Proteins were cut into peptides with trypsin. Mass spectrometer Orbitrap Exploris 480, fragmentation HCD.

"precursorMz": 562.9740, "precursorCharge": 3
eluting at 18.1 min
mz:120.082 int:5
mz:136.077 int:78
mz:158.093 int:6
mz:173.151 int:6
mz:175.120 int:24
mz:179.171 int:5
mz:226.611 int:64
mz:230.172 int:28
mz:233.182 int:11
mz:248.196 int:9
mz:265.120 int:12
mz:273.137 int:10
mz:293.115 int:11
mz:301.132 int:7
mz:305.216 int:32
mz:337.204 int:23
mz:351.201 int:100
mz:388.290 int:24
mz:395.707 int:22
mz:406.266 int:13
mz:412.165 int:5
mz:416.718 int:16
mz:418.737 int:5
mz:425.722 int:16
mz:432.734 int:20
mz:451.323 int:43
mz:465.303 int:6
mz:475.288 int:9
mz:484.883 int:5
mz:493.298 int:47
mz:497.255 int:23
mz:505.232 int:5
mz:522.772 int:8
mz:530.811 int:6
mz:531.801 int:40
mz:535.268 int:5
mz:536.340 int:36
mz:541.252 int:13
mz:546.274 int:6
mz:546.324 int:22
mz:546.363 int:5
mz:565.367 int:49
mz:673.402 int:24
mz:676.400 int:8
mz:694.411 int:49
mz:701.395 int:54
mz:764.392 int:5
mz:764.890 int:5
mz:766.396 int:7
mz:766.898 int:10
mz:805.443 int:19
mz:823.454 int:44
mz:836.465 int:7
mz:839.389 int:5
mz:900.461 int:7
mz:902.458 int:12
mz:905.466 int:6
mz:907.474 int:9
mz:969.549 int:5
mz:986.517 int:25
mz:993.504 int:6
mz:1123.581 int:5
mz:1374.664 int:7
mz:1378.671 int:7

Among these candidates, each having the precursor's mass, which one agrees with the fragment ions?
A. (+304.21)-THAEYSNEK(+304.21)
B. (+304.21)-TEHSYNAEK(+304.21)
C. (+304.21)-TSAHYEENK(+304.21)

C, that is, (+304.21)-TSAHYEENK(+304.21).

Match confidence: 99%
Explained peaks: 351.201 b4 2+, 136.077 imm. Y, 701.395 b4, 565.367 y2, 694.411 y3, 493.298 b2, 823.454 y4, 451.323 y1, 536.340 a3, 305.216 whole tag, 986.517 y5, 673.402 a4, 497.255 b6 2+, 546.324 b3-H2O, 432.734 b5 2+, 805.443 y4-H2O, 406.266 b1, 265.120 int. YE-CO, 293.115 int. YE, 273.137 int. HY-CO, 475.288 b2-H2O, 676.400 y3-H2O, 301.132 int. HY, 993.504 b6, 465.303 a2, 1123.581 y6